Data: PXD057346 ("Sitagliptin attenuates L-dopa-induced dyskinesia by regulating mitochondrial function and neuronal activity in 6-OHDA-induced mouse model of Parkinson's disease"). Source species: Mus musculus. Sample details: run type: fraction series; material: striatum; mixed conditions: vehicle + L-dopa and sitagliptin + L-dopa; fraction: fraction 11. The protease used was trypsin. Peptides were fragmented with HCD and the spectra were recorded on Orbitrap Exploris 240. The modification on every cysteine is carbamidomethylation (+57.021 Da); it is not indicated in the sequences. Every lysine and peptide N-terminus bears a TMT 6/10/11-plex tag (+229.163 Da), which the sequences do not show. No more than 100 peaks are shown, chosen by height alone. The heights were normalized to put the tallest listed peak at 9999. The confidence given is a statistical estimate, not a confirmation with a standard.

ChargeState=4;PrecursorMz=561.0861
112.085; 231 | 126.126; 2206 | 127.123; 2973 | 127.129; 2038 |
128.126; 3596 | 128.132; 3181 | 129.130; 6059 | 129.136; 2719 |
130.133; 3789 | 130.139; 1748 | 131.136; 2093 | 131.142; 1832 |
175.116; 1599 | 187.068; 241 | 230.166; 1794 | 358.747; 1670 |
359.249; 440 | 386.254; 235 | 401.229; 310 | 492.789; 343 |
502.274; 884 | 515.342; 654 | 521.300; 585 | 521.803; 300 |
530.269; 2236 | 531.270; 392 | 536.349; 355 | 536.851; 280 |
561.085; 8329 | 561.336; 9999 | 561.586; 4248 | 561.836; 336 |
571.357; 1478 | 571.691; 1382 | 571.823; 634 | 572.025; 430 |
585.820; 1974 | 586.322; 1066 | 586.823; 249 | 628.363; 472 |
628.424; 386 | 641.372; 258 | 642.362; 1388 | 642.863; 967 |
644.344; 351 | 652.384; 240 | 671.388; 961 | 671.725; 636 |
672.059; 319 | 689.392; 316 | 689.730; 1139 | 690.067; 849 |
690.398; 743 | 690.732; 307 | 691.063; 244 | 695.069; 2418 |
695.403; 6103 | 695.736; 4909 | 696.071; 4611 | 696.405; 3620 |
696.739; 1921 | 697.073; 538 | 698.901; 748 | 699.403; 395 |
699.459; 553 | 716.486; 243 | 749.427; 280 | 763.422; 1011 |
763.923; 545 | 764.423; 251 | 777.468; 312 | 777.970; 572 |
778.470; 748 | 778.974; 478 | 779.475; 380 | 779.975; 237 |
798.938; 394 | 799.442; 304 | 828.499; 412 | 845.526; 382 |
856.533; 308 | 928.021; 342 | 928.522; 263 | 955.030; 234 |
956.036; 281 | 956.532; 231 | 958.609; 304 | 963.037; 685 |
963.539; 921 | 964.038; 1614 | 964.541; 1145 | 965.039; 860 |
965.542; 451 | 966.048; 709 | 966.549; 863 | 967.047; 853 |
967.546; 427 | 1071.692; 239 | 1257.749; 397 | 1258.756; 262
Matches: {"GGGEPKGELLEAIKR": 0.99}
Elemental formula: C91[13C]12H176N23[15N]3O28
Share of listed intensity explained: 66%
Protein: Superoxide dismutase [Mn], mitochondrial (Sod2, P09671)
Taxon: Mus musculus
Observed mass: 2240.315 Da
Residues whose order the peaks leave open: P5-K6, I13-K14
Fragment annotation: y(1) = 175.12 | y(4) = 716.49 | y(4)++ = 358.75 | y(5) = 845.53 | y(6) = 958.61 | y(7) = 1071.69 | y(7)++ = 536.35 | y(9) = 1257.75 | y(11)++ = 856.53 | y(11)+++ = 571.36 | y(14)+++ = 652.38 | b(3) = 401.23 | b(4) = 530.27 | b(6)++ = 492.79 | b(7)++ = 521.30 | b(8)++ = 585.82 | b(9)++ = 642.36 | b(10)++ = 698.90 | b(11)++ = 763.42 | b(12)++ = 798.94 | y(2)-NH3 = 515.34 | y(3)-NH3 = 628.42 | y(4)-NH3 = 699.46 | y(5)-NH3 = 828.50 | a(4) = 502.27 | precursor++++ = 561.09 | int. GE = 187.07 | int. GEPK = 641.37 | immonium R-NH3 = 112.09 | whole tag = 230.17 | reporter ion = 126.13 | reporter ion = 127.12 | reporter ion = 127.13 | reporter ion = 128.13 | reporter ion = 128.13 | reporter ion = 129.13 | reporter ion = 129.14 | reporter ion = 130.13 | reporter ion = 130.14 | reporter ion = 131.14 | reporter ion = 131.14 | y(4)++ iso1 = 359.25 | b(7)++ iso1 = 521.80 | b(4) iso1 = 531.27 | y(7)++ iso1 = 536.85 | precursor++++ iso1 = 561.34 | precursor++++ iso2 = 561.59 | precursor++++ iso3 = 561.84 | y(11)+++ iso1 = 571.69 | y(11)+++ iso2 = 572.03 | b(8)++ iso1 = 586.32 | b(8)++ iso2 = 586.82 | b(9)++ iso1 = 642.86 | b(10)++ iso1 = 699.40 | b(11)++ iso1 = 763.92 | b(11)++ iso2 = 764.42 | b(12)++ iso1 = 799.44 | y(9) iso1 = 1258.76